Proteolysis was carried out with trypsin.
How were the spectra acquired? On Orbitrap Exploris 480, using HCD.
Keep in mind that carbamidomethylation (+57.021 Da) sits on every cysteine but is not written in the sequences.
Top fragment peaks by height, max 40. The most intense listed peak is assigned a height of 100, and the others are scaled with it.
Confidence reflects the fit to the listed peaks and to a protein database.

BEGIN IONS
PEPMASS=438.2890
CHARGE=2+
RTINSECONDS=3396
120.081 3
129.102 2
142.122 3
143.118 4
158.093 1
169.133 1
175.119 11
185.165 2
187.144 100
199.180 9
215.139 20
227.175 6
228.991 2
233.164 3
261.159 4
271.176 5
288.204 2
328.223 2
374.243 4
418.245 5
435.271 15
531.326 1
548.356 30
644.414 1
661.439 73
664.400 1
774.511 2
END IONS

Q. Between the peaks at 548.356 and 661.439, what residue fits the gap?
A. The spacing of 113.083 matches leucine or isoleucine (L/I), whose residue mass is 113.084.

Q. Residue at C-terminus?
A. R = arginine.

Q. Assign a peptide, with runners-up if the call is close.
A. TIIIFIR
Conf.: firm

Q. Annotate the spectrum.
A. F immonium 120.081, y1-NH3 158.093, y1 175.119, a2 187.144, int II-CO 199.180, b2 215.139, int II 227.175, int IF-CO 233.164, int IF 261.159, y2-NH3 271.176, y2 288.204, b3 328.223, int IIF 374.243, y3-NH3 418.245, y3 435.271, y4-NH3 531.326, y4 548.356, y5-NH3 644.414, y5 661.439